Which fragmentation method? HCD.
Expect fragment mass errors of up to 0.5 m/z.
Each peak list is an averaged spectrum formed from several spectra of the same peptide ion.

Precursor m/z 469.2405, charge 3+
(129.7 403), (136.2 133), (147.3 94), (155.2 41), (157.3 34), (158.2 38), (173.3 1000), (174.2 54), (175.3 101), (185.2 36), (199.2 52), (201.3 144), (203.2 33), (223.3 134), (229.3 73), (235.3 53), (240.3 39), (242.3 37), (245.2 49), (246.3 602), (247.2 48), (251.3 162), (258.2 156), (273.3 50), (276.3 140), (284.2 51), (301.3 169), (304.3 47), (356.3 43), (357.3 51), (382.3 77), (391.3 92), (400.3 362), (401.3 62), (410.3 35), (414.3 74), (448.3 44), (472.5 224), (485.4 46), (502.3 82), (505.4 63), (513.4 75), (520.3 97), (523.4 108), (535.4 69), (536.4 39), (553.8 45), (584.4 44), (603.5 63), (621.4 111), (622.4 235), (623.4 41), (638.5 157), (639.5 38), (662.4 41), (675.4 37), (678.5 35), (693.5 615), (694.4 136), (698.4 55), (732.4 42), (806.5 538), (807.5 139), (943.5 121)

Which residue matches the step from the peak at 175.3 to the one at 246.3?
The match is alanine (A): gap 71.0, residue mass 71.0.

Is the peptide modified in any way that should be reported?
Negative.

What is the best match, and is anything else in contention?
TVVYHLASSSDAR - 99%

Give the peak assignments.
{"y1": 175.3, "y2": 246.3, "y4": 448.3, "y5": 535.4, "y6": 622.4, "y7": 693.5, "y8": 806.5, "y9": 943.5, "y9(2+)": 472.5, "y10(2+)": 553.8, "y11(2+)": 603.5, "b2": 201.3, "b6(2+)": 357.3, "b10(2+)": 523.4, "y1-H2O": 157.3, "y1-NH3": 158.2, "y2-NH3": 229.3, "y7-H2O": 675.4, "a2": 173.3, "imm Y": 136.2, "y6 M+1": 623.4, "y7 M+1": 694.4, "y8 M+1": 807.5}

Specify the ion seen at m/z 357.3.
m/z 357.3 is labelled b6(2+), which refers to the first 6 residues (TVVYHL), charge 2+.

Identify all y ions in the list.
y1, y2, y4, y5, y6, y7, y8, y9, y10 and y11.